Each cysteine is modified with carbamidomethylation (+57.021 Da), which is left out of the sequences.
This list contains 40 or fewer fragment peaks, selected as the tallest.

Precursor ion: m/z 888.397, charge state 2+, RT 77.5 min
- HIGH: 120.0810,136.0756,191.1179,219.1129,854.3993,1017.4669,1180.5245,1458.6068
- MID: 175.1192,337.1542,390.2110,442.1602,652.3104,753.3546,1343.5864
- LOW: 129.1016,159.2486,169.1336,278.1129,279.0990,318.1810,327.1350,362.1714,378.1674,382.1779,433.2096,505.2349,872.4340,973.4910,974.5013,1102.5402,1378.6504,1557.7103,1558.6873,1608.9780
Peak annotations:
* 175.1192 = y1 +R
* 390.2110 = y3 +TN
* 505.2349 = y4 +D
* 652.3104 = y5 +F
* 753.3546 = y6 +T
* 854.3993 = y7 +T
* 1017.4669 = y8 +Y
* 1180.5245 = y9 +Y
* 1343.5864 = y10 +Y
* 1458.6068 = y11 +D
* 1557.7103 = y12 +V
* 219.1129 = b2 +AF
* 318.1810 = b3 +V
* 433.2096 = b4 +D
* 191.1179 = a2
* 279.0990 = int DY
* 327.1350 = int YY
* 362.1714 = int FVD
* 378.1674 = int VDY
* 442.1602 = int DYY
* 120.0810 = immonium F
* 136.0756 = immonium Y
Proposed sequence: AFVDYYYTTFDTNR
Certainty: secure, 99%
PTMs: none
Chemical formula: C83H110N18O26
Calculated monoisotopic mass: 1774.7839 Da
Matched intensity: 88%
Bond coverage: 11 of 13
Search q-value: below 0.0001
From protein: NTF2 domain-containing protein (A0A3Q7F190)
Location: 9-22
Taxon: Solanum lycopersicum
Observed mass: 1774.779 Da
Order not fixed by the main ion series: A1-F2, T12-N13

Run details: Species: Solanum lycopersicum. Conditions of this sample: strain: Micro-Tom; material: stamens from 10 mm floral buds. Proteolysis: trypsin. Instrument of acquisition: Q Exactive.